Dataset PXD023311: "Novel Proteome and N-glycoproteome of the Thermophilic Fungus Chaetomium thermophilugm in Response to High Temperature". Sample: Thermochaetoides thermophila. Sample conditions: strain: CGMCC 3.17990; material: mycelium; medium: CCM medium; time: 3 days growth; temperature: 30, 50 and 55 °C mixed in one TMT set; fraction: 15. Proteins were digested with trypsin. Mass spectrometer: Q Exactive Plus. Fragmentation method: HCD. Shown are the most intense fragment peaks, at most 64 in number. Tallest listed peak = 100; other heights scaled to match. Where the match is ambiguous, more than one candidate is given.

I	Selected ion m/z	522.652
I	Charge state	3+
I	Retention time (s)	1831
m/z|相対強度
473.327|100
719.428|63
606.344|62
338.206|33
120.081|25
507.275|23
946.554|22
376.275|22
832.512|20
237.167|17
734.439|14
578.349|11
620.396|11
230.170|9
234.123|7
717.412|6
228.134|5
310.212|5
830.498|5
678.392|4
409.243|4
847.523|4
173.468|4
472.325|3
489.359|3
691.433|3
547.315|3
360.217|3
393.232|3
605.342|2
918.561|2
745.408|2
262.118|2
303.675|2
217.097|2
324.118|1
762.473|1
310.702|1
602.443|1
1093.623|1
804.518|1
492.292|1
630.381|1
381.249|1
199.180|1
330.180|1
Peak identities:
376.275: y1 +K(+229.16)
473.327: y2 +P
237.167: y2++
620.396: y3 +F
310.702: y3++
734.439: y4 +N
847.523: y5 +I
393.232: b1 +(+229.16)-Y
507.275: b2 +N
606.344: b3 +V
719.428: b4 +L
832.512: b5 +I
946.554: b6 +N
1093.623: b7 +F
717.412: y4-NH3
830.498: y5-NH3
578.349: a3
691.433: a4
804.518: a5
918.561: a6
228.134: int(IN)
234.123: int(NF-CO)
262.118: int(NF)
120.081: immonium F
230.170: tag ion
Best match: (+229.16)-YNVLINFPK(+229.16) (very high)
Modifications: a TMT 6/10/11-plex tag on the N-terminus and a TMT 6/10/11-plex tag on K9 | Formula: C70[13C]8H122N14[15N]2O17 | Share of listed intensity explained: 85% | Bond coverage: 8 of 8 | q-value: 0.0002 | From protein: Putative SCP160 protein (CTHT_0044100, G0S906) | Location: 797-805 | Protein's organism: Chaetomium thermophilum